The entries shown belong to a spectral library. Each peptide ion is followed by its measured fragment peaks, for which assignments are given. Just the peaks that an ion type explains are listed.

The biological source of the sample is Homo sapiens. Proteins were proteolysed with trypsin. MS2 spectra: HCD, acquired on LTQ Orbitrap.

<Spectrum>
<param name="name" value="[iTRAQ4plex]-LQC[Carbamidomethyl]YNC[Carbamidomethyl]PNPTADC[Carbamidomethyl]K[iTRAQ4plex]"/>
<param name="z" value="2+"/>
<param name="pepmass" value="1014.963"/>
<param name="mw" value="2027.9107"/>
<mass_to_charge>136.08 212.10 258.19 291.22 386.25 433.23 434.22 438.14 451.25 518.29 546.28 566.27 637.31 681.35 709.35 738.36 823.38 835.41 1046.50</mass_to_charge>
<relInt>610 301 468 1699 970 665 1235 289 9999 733 778 1103 1285 690 741 239 886 1600 242</relInt>
<label>"Imm-Y" "int. PN" "b1" "y1" "b2" "y2-H2O" "y2-NH3" "int. C[Carbamidomethyl]YN" "y2" "a3" "b3" "y3" "y4" "a4" "b4" "y5" "b5" "y6" "y8"</label>
</Spectrum>
Reliability: almost certain

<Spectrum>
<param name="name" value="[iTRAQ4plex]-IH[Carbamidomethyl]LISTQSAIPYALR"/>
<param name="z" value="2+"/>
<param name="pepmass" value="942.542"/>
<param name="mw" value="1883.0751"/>
<mass_to_charge>110.07 136.08 145.11 158.09 175.12 424.28 445.25 452.27 537.36 565.36 602.33 619.36 678.44 732.44 747.46 803.48 813.95</mass_to_charge>
<relInt>3095 2072 2180 1124 1934 1467 979 6206 1830 5169 2216 9999 3667 1142 1043 1168 1606</relInt>
<label>"Imm-H" "Imm-Y" "tag ion" "y1-NH3" "y1" "a2" "int. AIPY" "b2" "a3" "b3" "y5-NH3" "y5" "b4" "y6" "b5-H2O" "y7" "y14 2+"</label>
</Spectrum>
Reliability: highly likely

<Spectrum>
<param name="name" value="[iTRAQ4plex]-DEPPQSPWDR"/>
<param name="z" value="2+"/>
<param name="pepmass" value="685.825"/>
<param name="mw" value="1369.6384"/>
<mass_to_charge>145.11 158.09 175.12 226.12 260.14 361.18 371.17 389.18 410.20 486.23 491.74 573.28 660.31 677.32 885.42 982.47</mass_to_charge>
<relInt>5649 1930 4733 2457 9999 7198 1577 7069 1483 6151 4839 3491 4301 1630 2124 3193</relInt>
<label>"tag ion" "y1-NH3" "y1" "int. PQ" "b1" "a2" "b2-H2O" "b2" "int. PPQS" "b3" "y8 2+" "y4" "y5" "precursor-NH3 2+" "y7" "y8"</label>
</Spectrum>
Reliability: almost certain

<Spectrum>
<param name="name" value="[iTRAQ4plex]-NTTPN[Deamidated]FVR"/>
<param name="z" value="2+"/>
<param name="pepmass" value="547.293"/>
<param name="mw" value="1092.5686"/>
<mass_to_charge>120.08 145.11 158.09 175.12 259.15 421.26 443.24 536.28 633.34 673.33 835.43</mass_to_charge>
<relInt>881 1772 841 2357 992 9999 685 983 2326 1525 540</relInt>
<label>"Imm-F" "tag ion" "y1-NH3" "y1" "b1" "y3" "b3-H2O" "y4" "y5" "b5" "y7"</label>
</Spectrum>
Reliability: almost certain